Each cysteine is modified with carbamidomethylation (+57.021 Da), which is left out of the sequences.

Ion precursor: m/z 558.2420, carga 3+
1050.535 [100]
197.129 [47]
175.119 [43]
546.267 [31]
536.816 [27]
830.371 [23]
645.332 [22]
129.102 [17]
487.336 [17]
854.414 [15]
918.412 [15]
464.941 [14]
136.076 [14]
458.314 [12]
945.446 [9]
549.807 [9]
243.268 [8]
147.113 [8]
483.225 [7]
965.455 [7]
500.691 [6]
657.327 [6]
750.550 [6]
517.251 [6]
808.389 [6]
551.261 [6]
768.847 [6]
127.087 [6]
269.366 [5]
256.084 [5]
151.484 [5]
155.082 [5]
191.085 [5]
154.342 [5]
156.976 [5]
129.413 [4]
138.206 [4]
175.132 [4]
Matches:
- M(+15.99)ADEHQHYVAGNER (confidence 90%)
Share of listed intensity explained: 25% | From protein: Omega-amidase YafV (HWQ14_00250, A0A7H8UBV1) | Protein positions: 113-126 | Species: Enterobacter cloacae | Measured neutral mass: 1671.704 Da | Stretches of unproven order: M1-Q6, A10-E13
Peak identities: imm Y 136.076; b2-CH4SO 155.082; y1 175.119; a2 191.085; y5 546.267; y6 645.332; y7 808.389; y8 945.446

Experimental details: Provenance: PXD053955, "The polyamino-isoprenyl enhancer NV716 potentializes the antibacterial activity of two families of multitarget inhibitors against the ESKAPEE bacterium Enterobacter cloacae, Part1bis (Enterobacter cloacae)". Species: Enterobacter cloacae. Sample conditions: strain: ATCC 23355; material: cell lysate; extract: streptavidin enrichment of click-labelled proteins. Proteolysis was carried out with trypsin. Spectrometer: Q Exactive Plus. The peak lists were processed by MaxQuant, which moves fragments of known charge to their 1+ m/z.